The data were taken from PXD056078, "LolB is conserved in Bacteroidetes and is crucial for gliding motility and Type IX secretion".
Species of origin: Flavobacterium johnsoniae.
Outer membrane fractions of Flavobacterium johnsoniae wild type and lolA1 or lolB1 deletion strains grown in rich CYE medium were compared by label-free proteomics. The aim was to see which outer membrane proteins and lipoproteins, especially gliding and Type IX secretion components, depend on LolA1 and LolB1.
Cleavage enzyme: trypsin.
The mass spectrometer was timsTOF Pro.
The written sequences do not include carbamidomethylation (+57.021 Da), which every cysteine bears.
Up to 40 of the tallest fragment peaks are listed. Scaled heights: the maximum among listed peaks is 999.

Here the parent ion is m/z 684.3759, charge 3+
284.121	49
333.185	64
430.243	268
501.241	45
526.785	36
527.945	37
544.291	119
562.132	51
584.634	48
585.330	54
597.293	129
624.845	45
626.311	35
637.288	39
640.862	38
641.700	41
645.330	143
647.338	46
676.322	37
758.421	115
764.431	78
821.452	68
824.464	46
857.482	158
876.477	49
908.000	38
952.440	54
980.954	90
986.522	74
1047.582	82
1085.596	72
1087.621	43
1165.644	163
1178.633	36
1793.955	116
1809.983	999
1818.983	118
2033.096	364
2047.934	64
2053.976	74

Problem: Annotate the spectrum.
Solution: {"333.185": "y3+", "430.243": "y4+", "544.291": "y5+", "597.293": "int. PADAIE", "645.330": "y6+", "758.421": "y7+", "821.452": "y15++", "857.482": "y8+", "986.522": "y9+", "1047.582": "b10-H2O+", "1085.596": "y10+", "1809.983": "y17+"}

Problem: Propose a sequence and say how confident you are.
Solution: QLPADAIEKVEVITNPSAR [99%]

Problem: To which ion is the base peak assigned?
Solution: m/z 1809.983 is identified as y17+, representing the last 17 residues (PADAIEKVEVITNPSAR), charge 1+.

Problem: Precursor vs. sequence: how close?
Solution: Error 0.0 ppm vs. calculated m/z 684.3759.